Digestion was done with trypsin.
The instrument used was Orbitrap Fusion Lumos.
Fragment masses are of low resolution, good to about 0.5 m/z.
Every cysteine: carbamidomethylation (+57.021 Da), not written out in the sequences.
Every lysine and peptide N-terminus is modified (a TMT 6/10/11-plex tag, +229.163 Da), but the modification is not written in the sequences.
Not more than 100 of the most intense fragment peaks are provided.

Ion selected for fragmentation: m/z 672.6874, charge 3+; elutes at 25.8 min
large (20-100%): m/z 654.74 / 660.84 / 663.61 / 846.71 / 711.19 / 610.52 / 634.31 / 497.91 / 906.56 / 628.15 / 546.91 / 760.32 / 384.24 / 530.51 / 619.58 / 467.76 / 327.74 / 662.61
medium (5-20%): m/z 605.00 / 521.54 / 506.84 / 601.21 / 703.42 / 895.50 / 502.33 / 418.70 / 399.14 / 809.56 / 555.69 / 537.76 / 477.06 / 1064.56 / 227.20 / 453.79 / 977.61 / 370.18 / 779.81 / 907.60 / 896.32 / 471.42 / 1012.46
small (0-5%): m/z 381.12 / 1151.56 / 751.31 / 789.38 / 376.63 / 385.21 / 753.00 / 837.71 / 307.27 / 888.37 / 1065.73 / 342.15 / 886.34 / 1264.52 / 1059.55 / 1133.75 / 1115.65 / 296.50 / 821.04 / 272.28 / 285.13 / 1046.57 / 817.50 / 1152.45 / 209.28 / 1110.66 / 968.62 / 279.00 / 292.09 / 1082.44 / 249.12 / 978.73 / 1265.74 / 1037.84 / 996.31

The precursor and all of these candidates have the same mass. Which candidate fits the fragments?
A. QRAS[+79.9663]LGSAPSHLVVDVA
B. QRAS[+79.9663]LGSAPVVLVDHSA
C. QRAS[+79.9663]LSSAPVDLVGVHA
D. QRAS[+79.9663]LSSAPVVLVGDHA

D, that is, QRAS[+79.9663]LSSAPVVLVGDHA.

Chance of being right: 98%
Matched peaks: {"227.20": "y2", "327.74": "b4-H3PO4^2", "342.15": "y3", "376.63": "b4^2", "381.12": "y4-H2O", "384.24": "b5-H3PO4^2", "399.14": "y4", "453.79": "y9^2", "471.42": "b7-H3PO4^2", "477.06": "b6^2", "497.91": "y5", "506.84": "b8-H3PO4^2", "546.91": "b8-H2O^2", "555.69": "b8^2 or b9-H3PO4^2", "610.52": "b16-H3PO4^3", "654.74": "b11-H3PO4^2", "703.42": "b11^2", "711.19": "b12-H3PO4^2", "760.32": "b12^2 or b13-H3PO4^2", "789.38": "b14-H3PO4^2", "809.56": "b13^2 or y8", "821.04": "y16-H2O^2", "846.71": "b15-H3PO4^2", "895.50": "b15^2", "906.56": "y9", "907.60": "y9 13C", "977.61": "y10", "978.73": "y10 13C", "1012.46": "b8-H3PO4", "1064.56": "y11", "1065.73": "y11 13C", "1151.56": "y12", "1152.45": "y12 13C", "1264.52": "y13"}